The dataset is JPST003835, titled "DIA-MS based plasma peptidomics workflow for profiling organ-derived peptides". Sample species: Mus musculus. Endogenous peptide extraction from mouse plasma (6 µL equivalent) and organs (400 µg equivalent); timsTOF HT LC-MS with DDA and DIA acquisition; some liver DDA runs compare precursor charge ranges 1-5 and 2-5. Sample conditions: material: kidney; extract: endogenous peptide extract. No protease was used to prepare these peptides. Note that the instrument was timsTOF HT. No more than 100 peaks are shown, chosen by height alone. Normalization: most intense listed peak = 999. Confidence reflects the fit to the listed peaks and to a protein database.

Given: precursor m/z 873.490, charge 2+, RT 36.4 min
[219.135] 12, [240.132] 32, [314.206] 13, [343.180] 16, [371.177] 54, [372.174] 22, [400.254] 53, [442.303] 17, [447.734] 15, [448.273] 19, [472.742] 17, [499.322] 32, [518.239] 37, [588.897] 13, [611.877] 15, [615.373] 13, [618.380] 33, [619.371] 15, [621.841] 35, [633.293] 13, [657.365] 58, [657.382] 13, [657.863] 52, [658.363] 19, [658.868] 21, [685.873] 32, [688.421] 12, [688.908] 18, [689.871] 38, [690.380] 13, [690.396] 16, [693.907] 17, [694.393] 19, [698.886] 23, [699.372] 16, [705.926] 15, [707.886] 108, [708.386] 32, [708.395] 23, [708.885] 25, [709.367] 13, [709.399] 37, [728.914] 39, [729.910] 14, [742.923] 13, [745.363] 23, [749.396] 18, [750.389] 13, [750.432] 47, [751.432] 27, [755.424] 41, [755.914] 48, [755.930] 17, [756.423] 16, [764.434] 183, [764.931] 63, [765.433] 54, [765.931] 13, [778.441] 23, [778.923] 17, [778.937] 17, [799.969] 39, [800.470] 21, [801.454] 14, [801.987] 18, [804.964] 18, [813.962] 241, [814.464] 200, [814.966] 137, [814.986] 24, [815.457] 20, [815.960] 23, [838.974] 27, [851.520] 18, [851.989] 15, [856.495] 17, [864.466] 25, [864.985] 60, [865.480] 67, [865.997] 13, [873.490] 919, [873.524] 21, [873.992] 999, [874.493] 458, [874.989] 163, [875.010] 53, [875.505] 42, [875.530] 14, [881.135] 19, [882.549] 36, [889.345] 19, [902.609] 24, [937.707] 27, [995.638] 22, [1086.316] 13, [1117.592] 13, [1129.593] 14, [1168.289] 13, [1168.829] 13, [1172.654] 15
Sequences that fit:
1. APAMFNIRNIGKTLVT | 0.98
PTMs: none
Monoisotopic mass: 1744.9658 Da
Explained intensity: 76%
Bonds covered: 9 of 15
Organism: Mus musculus
Precursor neutral mass: 1744.965 Da
Assigned peaks: y(2) at 219.14 | b(3) at 240.13 | y(3)-H2O at 314.21 | a(4) at 343.18 | b(4) at 371.18 | internal IGKT at 400.25 | internal KTLV at 442.30 | b(5) at 518.24 | y(6) at 618.38 | b(12)^2 at 657.37 | b(12)^2 M+1 at 657.86 | b(12)^2 M+2 at 658.36 | b(12)^2 M+3 at 658.87 | y(12)^2 at 688.42 | b(13)-H2O^2 at 698.89 | b(13)-NH3^2 at 699.37 | b(13)^2 at 707.89 | b(13)^2 M+1 at 708.39 | b(13)^2 M+2 at 708.89 | b(7) at 745.36 | b(14)-H2O^2 at 755.42 | b(14)-NH3^2 at 755.91 | b(14)-H2O^2 M+1 at 755.93 | b(14)^2 at 764.43 | b(14)^2 M+1 at 764.93 | b(14)^2 M+2 at 765.43 | b(14)^2 M+3 at 765.93 | b(15)-H2O^2 at 804.96 | b(15)^2 at 813.96 | b(15)^2 M+1 at 814.46 | b(15)^2 M+2 at 814.97 | prec-NH3^2 at 864.99 | prec-NH3^2 M+1 at 865.48 | prec^2 at 873.49 | prec^2 M+1 at 873.99 | prec^2 M+2 at 874.49 | prec^2 M+3 at 874.99